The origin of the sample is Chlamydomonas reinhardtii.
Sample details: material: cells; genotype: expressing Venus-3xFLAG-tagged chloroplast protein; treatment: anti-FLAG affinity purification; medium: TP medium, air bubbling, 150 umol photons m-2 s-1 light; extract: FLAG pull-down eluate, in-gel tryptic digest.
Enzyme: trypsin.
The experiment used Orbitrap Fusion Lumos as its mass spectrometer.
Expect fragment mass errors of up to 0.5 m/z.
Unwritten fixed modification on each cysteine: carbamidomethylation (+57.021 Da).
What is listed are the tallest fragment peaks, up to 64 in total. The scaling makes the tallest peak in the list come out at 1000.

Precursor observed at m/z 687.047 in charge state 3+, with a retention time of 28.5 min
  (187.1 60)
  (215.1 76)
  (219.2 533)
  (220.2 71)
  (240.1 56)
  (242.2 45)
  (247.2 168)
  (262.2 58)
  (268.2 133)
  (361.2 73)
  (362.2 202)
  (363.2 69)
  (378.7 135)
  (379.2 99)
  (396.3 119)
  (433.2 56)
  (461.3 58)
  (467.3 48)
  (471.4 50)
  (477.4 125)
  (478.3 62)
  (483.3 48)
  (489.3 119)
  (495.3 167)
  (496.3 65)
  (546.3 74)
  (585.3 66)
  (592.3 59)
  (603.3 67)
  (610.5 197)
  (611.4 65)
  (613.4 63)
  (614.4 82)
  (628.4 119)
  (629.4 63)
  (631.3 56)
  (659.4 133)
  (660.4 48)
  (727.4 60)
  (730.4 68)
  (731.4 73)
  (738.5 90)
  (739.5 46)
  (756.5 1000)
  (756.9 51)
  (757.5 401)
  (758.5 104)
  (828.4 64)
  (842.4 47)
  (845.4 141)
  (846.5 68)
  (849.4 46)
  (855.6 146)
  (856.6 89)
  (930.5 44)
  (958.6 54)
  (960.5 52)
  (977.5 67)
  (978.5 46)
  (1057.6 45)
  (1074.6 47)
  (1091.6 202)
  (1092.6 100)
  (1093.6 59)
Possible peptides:
1) FVDVMKEQNIVPGIKVDK - 0.99
Modifications: none
Monoisotopic mass: 2058.1183 Da
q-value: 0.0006
Protein's organism: Chlamydomonas reinhardtii
Order taken from the database: F1-V2, K6-E7, G13-K15, D17-K18
Explained peaks: a2 at 219.2; b2 at 247.2; y2 at 262.2; y3 at 361.2; b3 at 362.2; b3 M+1 at 363.2; y7++ at 378.7; b4 at 461.3; y4-H2O at 471.4; y4 or b8++ at 489.3; b9++ at 546.3; b5 at 592.3; y6 at 659.4; y6 M+1 at 660.4; y7-H2O at 738.5; y7 at 756.5; b7 at 849.4; y8 at 855.6; y8 M+1 at 856.6; b8-NH3 at 960.5; b8 at 977.5; b8 M+1 at 978.5; b9-NH3 at 1074.6; b9 at 1091.6; b9 M+1 at 1092.6